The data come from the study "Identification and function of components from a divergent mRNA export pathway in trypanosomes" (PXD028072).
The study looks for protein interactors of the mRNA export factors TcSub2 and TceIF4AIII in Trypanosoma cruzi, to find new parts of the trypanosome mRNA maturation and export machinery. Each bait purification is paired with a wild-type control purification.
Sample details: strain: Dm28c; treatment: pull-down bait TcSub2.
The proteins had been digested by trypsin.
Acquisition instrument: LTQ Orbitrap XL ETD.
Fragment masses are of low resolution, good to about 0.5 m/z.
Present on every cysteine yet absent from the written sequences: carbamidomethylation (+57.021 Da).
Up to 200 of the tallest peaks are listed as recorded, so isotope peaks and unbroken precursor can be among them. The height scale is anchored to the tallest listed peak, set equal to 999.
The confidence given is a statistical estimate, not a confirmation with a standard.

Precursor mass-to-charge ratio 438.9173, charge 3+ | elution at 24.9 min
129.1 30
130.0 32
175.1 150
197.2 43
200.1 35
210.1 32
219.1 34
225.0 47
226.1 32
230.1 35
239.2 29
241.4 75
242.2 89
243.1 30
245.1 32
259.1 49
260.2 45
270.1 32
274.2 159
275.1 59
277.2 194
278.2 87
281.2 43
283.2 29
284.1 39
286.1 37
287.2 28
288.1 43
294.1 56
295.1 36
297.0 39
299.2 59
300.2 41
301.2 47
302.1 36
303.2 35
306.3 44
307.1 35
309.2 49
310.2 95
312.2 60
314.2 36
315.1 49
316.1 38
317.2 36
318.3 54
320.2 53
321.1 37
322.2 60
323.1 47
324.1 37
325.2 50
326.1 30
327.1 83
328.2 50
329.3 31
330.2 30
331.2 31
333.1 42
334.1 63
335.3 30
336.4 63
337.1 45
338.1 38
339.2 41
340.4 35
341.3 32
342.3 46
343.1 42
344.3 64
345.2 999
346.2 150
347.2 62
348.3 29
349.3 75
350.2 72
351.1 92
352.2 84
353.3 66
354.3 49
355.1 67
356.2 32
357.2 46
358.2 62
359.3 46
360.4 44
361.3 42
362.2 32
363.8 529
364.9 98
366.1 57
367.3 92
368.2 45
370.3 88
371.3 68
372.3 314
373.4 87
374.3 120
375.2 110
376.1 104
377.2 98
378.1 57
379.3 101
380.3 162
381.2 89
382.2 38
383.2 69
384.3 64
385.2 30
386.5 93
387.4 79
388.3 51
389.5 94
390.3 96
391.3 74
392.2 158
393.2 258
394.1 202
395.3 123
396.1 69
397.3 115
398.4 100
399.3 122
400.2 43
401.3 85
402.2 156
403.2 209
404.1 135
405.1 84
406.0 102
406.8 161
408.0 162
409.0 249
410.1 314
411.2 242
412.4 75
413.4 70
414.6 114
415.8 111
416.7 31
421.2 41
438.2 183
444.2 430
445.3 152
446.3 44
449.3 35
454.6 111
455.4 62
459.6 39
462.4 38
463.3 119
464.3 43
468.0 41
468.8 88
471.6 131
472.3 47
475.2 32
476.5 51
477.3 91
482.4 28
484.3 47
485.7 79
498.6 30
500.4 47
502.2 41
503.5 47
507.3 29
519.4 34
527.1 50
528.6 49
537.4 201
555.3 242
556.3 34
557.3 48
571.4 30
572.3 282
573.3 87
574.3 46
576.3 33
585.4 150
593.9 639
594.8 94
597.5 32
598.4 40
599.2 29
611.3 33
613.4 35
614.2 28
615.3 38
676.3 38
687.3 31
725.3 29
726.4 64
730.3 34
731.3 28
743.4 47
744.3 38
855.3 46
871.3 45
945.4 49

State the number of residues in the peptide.
The peptide is 11 residues long.

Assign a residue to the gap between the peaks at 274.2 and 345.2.
A difference of 71.0 is observed; it matches alanine (A), residue mass 71.0.

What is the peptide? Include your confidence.
KLKEEDQVAVR, probability 99%

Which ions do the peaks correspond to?
175.1 (y1); 242.2 (b2); 274.2 (y2); 327.1 (y3-H2O); 345.2 (y3); 370.3 (b3); 372.3 (b6++); 444.2 (y4); 445.3 (y4 M+1); 537.4 (y9++); 572.3 (y5); 573.3 (y5 M+1); 593.9 (y10++); 743.4 (b6)

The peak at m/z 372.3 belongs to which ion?
m/z 372.3 is b6++: the first 6 residues (KLKEED), charge 2+.

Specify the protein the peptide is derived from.
Putative dynein heavy chain (TCDM_03950, V5BRY4), residues 738 to 748.